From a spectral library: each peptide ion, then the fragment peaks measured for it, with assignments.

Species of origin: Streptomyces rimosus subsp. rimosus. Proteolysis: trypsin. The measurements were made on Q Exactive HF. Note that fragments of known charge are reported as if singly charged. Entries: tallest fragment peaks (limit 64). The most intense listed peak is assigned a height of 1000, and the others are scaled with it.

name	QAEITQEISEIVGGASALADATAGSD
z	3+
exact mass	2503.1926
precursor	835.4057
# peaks
913.465 <1000> [b_8]
1111.527 <962> [b_10-H2O]
800.381 <938> [b_7]
1129.541 <697> [b_10]
982.486 <644> [b_9-H2O]
1242.625 <516> [b_11]
783.355 <405> [b_7-NH3]
221.077 <381> [y_2]
816.442 <371>
671.342 <358> [b_6]
896.444 <326> [b_8-NH3]
1224.613 <254> [b_11-H2O]
1000.498 <252> [b_9]
442.232 <247> [b_4]
543.280 <214> [b_5]
329.147 <197> [b_3]
359.156 <196> [int TQE]
278.099 <182> [y_3]
217.082 <180> [int SE]
331.126 <171> [y_4-H2O]
341.146 <169> [int TQE-H2O]
782.367 <168> [b_7-H2O]
868.422 <156>
260.089 <154> [y_3-H2O]
472.243 <148> [int EITQ]
203.067 <144> [y_2-H2O]
199.072 <143> [int SE-H2O]
714.348 <130>
525.268 <129> [b_5-H2O]
526.253 <127> [b_5-NH3]
371.194 <119> [int QEI]
654.318 <118> [b_6-NH3]
230.114 <118> [int TQ]
742.368 <113>
349.136 <111> [y_4]
312.155 <110> [int EIS-H2O]
450.184 <110> [y_5]
1398.715 <108> [b_13]
425.205 <107> [b_4-NH3]
895.455 <106> [b_8-H2O]
200.103 <103> [b_2]
1323.687 <102> [b_12-H2O]
653.331 <99> [b_6-H2O]
454.230 <99>
508.243 <98>
643.307 <98>
1455.738 <97> [b_14]
300.153 <97>
412.181 <93>
998.439 <92>
258.109 <88> [int QE]
330.167 <84> [int EIS]
683.337 <83>
216.098 <81> [int GAS]
343.198 <81> [int ITQ]
785.405 <80>
397.212 <79>
740.359 <78>
529.266 <78>
270.109 <77>
458.233 <76>
528.276 <76>
802.372 <73>
173.092 <73> [int AT]
How sure: 0.99